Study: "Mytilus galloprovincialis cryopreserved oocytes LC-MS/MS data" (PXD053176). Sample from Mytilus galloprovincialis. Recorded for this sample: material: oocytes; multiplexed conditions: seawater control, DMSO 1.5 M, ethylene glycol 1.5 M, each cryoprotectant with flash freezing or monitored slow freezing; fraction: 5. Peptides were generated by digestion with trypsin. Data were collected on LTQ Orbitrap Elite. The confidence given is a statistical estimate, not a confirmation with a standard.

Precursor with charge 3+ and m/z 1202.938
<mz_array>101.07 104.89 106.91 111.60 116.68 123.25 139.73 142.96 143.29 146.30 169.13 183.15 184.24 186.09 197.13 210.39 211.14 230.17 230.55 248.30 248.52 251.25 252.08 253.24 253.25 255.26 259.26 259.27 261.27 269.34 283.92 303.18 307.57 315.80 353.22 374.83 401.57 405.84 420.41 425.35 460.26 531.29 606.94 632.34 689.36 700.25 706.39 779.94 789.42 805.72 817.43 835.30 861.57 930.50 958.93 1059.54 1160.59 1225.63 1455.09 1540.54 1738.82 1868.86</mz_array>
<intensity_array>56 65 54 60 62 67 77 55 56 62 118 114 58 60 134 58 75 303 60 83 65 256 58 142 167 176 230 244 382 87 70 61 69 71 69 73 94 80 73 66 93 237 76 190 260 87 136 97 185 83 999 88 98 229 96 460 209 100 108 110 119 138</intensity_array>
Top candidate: (tmt)-TEATGQIETPISEPVSFSFMFSSDK(tmt)EQR
Match confidence: 90%
PTMs: a TMT 6/10/11-plex tag on the N-terminus and a TMT 6/10/11-plex tag on K25 | Explained intensity: 40% | Measured neutral mass: 3605.792 Da
Fragment assignments: y2 (303.18) | y8 (1225.63) | b2 (460.26) | b3 (531.29) | b4 (632.34) | b5 (689.36) | b6 (817.43) | b7 (930.50) | b8 (1059.54) | b9 (1160.59) | a6 (789.42) | imm(Q) (101.07) | intact tag (230.17)